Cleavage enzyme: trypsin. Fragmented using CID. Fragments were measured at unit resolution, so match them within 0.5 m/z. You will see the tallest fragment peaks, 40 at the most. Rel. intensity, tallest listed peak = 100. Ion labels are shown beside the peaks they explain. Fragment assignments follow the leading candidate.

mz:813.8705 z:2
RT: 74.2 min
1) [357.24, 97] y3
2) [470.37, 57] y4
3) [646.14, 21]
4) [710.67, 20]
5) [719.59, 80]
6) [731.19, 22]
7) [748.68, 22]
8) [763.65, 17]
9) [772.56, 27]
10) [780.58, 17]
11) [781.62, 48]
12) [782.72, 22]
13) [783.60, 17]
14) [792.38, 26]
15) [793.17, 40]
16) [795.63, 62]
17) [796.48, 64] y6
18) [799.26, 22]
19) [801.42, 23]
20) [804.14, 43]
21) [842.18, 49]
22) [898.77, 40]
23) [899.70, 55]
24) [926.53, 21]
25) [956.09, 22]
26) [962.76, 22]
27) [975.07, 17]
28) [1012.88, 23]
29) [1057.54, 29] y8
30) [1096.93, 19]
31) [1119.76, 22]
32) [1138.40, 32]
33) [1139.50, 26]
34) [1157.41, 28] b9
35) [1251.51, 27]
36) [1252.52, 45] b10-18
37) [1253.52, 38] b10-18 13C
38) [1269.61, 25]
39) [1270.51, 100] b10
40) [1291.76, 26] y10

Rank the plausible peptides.
GMFSM(+15.99)M(+15.99)NYYLPLK
Match confidence: secure
Other candidates: none close